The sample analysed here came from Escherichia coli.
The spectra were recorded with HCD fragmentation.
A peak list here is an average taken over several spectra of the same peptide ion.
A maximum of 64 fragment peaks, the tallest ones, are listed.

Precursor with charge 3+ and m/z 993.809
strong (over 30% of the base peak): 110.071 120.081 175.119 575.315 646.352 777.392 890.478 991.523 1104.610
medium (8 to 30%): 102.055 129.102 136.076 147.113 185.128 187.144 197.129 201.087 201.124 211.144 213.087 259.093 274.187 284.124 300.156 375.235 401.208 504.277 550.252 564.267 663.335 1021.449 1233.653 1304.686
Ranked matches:
* IADTYVNDEPDAEELAEITLMAAETVR: 0.99
Monoisotopic mass: 2978.4067 Da
Backbone bonds with an ion: 16 of 26
Protein match: NADP-dependent malic enzyme (maeB, P76558)
Protein positions: 595-621
Taxon: Escherichia coli
What each peak is:
mz,ion
175.119,y1 +R
274.187,y2 +V
375.235,y3 +T
504.277,y4 +E
575.315,y5 +A
646.352,y6 +A
890.478,y8 +LM
991.523,y9 +T
1104.610,y10 +I
1233.653,y11 +E
1304.686,y12 +A
185.128,b2 +IA
300.156,b3 +D
564.267,b5 +TY
663.335,b6 +V
1021.449,b9 +NDE
201.087,internal-AE
201.124,internal-TV
213.087,internal-PD
259.093,internal-EE
284.124,internal-PDA
401.208,internal-AETV
102.055,immonium E
136.076,immonium Y